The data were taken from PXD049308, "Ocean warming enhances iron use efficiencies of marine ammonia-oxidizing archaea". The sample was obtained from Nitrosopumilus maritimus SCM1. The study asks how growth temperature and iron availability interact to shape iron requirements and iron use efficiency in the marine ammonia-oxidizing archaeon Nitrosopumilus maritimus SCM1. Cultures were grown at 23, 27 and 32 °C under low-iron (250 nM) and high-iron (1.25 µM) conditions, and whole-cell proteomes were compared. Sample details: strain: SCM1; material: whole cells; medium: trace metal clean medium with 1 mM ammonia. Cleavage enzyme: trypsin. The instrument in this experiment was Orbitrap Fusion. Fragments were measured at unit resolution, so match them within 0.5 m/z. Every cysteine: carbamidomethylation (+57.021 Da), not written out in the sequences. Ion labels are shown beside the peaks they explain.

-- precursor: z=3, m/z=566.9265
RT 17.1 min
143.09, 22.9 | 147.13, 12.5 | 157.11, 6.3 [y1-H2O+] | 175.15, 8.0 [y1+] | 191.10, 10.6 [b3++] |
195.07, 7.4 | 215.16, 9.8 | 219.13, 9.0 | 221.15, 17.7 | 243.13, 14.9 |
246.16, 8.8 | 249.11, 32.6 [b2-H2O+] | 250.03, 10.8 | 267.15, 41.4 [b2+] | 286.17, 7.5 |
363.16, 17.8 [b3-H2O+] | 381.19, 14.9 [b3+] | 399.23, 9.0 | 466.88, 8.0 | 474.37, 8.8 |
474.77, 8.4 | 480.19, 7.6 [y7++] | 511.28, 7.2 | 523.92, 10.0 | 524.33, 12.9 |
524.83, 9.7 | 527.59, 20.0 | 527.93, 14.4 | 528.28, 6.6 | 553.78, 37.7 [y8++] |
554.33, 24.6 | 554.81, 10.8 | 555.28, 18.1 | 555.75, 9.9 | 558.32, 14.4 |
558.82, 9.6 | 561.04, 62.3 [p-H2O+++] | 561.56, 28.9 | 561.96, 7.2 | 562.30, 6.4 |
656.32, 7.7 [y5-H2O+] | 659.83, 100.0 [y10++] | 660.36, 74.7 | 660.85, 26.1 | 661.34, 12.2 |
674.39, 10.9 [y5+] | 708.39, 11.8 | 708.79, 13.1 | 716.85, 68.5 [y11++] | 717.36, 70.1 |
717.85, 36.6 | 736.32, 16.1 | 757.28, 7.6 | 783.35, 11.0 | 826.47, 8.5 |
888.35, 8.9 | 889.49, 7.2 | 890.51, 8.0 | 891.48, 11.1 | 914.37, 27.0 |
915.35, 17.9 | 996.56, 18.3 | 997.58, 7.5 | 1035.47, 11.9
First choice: EHNPDFERPESWR 99%
Theoretical neutral mass: 1697.7546 Da
Mass error: +1.8 ppm
Explained intensity: 36%
Taxon: Nitrosopumilus maritimus
Observed mass: 1697.758 Da